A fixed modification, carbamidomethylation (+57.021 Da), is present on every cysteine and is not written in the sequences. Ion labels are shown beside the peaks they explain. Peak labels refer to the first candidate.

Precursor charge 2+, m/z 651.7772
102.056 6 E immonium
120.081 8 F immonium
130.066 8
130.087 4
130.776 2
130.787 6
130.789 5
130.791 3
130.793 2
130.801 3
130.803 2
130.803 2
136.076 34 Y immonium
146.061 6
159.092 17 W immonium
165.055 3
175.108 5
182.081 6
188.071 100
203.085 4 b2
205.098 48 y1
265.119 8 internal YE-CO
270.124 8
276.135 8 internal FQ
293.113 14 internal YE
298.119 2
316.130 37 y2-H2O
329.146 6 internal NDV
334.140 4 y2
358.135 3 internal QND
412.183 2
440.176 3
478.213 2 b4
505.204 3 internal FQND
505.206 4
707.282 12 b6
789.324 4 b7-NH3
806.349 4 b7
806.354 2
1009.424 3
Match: MAFQNDVYEW
Conf.: high
Calculated monoisotopic mass: 1301.5387 Da; Error: +0.9 ppm; Intensity explained: 55%; Cleavages seen: 6 of 9; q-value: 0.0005; From protein: Stearoyl-CoA desaturase (SCD, O00767); Location: 144-153; Organism: Homo sapiens; Observed mass: 1301.540 Da; Order not fixed by the main ion series: M1-A2, F3-Q4, N5-D6

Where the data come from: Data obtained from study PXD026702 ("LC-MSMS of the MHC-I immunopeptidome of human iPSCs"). The sample was sourced from Homo sapiens. Take into account that no protease digestion was applied to these peptides. Instrument: Q Exactive HF.